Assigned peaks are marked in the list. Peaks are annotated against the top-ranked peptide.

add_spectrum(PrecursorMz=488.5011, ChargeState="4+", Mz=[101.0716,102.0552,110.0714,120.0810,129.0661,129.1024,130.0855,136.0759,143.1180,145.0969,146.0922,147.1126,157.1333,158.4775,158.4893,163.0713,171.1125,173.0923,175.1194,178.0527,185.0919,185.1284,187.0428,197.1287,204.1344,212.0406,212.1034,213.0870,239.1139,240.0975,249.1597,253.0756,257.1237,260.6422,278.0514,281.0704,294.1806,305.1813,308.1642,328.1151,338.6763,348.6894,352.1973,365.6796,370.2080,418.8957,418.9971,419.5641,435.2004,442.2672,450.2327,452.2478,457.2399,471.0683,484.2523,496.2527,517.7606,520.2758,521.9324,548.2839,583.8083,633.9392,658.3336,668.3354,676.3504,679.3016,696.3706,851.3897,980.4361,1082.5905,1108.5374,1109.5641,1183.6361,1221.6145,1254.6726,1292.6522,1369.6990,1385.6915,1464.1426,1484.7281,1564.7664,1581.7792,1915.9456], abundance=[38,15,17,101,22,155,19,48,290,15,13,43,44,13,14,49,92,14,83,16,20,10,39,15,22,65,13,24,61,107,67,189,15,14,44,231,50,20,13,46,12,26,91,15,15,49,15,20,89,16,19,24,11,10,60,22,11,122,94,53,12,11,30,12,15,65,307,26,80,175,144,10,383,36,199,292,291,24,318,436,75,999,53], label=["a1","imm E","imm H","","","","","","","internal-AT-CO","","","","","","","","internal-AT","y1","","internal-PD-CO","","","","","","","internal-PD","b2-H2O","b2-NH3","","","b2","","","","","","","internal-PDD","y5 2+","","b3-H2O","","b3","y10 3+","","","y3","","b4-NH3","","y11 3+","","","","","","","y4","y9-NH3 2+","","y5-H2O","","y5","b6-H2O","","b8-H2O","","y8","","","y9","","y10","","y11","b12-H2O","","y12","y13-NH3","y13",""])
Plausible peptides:
1. QQLPDDATLRHQIMER - confident
Modified residues: none; Chemical formula: C81H135N27O27S; Precursor mass error: +0.6 ppm; Protein match: Chaperone SurA (surA, P0ABZ8); Measured neutral mass: 1949.975 Da

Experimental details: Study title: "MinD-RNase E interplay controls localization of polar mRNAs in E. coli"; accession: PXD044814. The specimen is from Escherichia coli. Recorded for this sample: strain: chi1488 (minicell-producing); material: minicells (cell poles); extract: anti-GFP pull-down of MS2-GFP-bound RNA, on-bead tryptic digest. Proteolysis: trypsin. MS used: Q Exactive Plus. These are deconvoluted peaks, so an ion of higher charge, the precursor included, can appear at its 1+ m/z.